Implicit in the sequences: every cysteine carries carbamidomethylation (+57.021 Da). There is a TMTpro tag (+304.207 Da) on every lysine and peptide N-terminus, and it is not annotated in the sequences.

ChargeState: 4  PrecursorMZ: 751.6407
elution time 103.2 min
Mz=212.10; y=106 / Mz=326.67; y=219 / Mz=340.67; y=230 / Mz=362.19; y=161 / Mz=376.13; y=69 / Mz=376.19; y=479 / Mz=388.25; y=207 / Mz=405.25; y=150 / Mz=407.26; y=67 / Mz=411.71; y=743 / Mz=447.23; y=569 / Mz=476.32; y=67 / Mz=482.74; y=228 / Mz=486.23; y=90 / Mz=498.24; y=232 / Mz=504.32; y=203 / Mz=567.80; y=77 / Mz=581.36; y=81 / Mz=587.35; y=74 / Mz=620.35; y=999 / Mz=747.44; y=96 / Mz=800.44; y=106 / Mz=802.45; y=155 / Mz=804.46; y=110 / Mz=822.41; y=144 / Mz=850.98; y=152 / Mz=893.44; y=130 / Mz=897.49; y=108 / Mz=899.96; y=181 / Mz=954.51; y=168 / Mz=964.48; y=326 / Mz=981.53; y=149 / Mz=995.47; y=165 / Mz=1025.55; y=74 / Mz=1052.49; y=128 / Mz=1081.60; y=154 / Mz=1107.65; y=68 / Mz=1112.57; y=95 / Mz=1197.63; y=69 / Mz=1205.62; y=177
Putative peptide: T(ph)PPAAAALGAPPPLVTAAGPPT(ph)PPGPPR
Probability correct: 0.90
Mods: phosphorylation on T1 and phosphorylation on T22; Chemical formula: C125[13C]7H214N32[15N]2O41P2; Calculated mass: 3002.5357 Da; Precursor error: -0.7 ppm; Bond coverage: 8 of 27; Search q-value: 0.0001; From protein: Fibrosin-1-like protein (FBRSL1, Q9HCM7); Position in protein: 989-1016; Taxon: Homo sapiens; Observed mass: 3002.534 Da
Peak annotations:
int PPT(ph)	376.13
int PPPL	405.25
int PPLV	407.26
b1	486.23
y9++	498.24
int PPPLV	504.32
y6	620.35
y8-H3PO4	800.44
y17-H3PO4++	802.45
b5	822.41
y18-H3PO4++	850.98
b6	893.44
y9-H3PO4	897.49
y18++	899.96
y10-H3PO4	954.51
b7	964.48
y9	995.47
y11-H3PO4	1025.55
y10	1052.49
b10-H3PO4	1107.65
y13-H3PO4	1197.63
b10	1205.62

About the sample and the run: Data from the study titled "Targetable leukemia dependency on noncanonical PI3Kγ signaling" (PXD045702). Sample from Homo sapiens. Sample details: extract: phosphopeptide enrichment (Fe-NTA). Protein digestion was performed with trypsin. Instrument and fragmentation method: Orbitrap Fusion Lumos, HCD.